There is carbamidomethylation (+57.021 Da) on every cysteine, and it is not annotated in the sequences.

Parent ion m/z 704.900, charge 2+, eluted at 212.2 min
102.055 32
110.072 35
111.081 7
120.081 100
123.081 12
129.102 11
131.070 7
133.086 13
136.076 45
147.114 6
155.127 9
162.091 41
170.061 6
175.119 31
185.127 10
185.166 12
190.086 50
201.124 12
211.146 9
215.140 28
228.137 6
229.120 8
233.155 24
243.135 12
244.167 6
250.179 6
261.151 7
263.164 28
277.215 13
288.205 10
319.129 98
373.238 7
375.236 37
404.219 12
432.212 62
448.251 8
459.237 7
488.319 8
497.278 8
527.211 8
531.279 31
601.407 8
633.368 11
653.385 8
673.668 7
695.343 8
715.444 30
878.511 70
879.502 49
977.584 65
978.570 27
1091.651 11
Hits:
- [+42.0106]-FEIVYNLLSLR - 0.90
PTMs: acetylation on the N-terminus | Bonds covered: 10 of 10 | Neutral mass: 1407.785 Da | Stretches of unproven order: none
Matched peaks: 102.06 is imm(E), 120.08 is imm(F), 136.08 is imm(Y), 162.09 is a1, 175.12 is y1, 190.09 is b1, 201.12 is int(LS), 215.14 is int(EI-28), 228.14 is int(NL), 243.14 is int(EI), 288.21 is y2, 319.13 is b2, 375.24 is y3, 404.22 is a3, 432.21 is b3, 488.32 is y4, 531.28 is b4, 601.41 is y5, 715.44 is y6, 878.51 is y7, 977.58 is y8

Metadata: The sample is from Homo sapiens. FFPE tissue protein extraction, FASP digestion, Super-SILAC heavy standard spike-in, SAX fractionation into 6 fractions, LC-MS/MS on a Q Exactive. Experimental condition: material: prostate tissue, FFPE radical prostatectomy; method: Super-SILAC spike-in standard, Q Exactive; extract: whole cell protein extract, FASP digest, SAX fractionation. The protease used was trypsin. These are HCD spectra.